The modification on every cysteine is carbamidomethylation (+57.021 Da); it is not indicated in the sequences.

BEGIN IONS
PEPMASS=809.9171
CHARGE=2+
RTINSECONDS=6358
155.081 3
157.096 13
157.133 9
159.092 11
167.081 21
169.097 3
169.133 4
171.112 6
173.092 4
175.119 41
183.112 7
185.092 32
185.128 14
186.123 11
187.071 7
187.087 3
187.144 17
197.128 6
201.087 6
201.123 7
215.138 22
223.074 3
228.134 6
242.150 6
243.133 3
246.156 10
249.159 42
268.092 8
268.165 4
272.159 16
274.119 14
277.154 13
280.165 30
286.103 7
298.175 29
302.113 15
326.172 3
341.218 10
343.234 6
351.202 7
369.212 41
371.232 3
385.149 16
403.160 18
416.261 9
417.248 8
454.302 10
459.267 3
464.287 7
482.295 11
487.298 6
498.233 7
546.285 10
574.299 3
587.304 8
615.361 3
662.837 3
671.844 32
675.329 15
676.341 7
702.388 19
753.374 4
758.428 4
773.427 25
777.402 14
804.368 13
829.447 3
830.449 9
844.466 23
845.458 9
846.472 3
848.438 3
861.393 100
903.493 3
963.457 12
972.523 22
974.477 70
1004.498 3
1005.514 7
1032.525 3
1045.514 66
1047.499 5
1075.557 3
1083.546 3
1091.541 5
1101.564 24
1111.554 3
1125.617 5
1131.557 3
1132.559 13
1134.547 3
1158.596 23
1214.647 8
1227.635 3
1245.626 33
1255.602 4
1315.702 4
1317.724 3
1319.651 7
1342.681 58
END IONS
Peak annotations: int PS-CO = 157.096 | int LA-CO = 157.133 | int PS-H2O = 167.081 | int LG = 171.112 | y1+ = 175.119 | int SL-H2O = 183.112 | int PS = 185.092 | int LA = 185.128 | int GE = 187.071 | int SL = 201.123 | int EL-CO = 215.138 | int ALG = 242.150 | int EL = 243.133 | a2+ = 249.159 | int SLA = 272.159 | b2+ = 277.154 | int PSL-H2O = 280.165 | int PSL = 298.175 | int PSLA = 369.212 | y3+ = 417.248 | int PSLAL = 482.295 | y4+ = 546.285 | y12-H2O++ = 662.837 | y12++ = 671.844 | y5+ = 675.329 | y13++ = 753.374 | y6+ = 804.368 | y7+ = 861.393 | y8+ = 974.477 | y9+ = 1045.514 | y10+ = 1158.596 | y11+ = 1245.626 | y12+ = 1342.681
Candidates:
1. LYPSLALGEEELER	confident, 99%
Calculated mass: 1617.8250 Da; Precursor error: -3.3 ppm; Share of listed intensity explained: 61%; Backbone bonds with an ion: 12 of 13; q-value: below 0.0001; Species: Ruegeria pomeroyi; Measured neutral mass: 1617.820 Da

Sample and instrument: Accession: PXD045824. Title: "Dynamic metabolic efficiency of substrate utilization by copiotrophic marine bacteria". Species in the dataset: Alteromonas macleodii and Ruegeria pomeroyi DSS-3. Cleavage enzyme: trypsin. Measured on Orbitrap Fusion.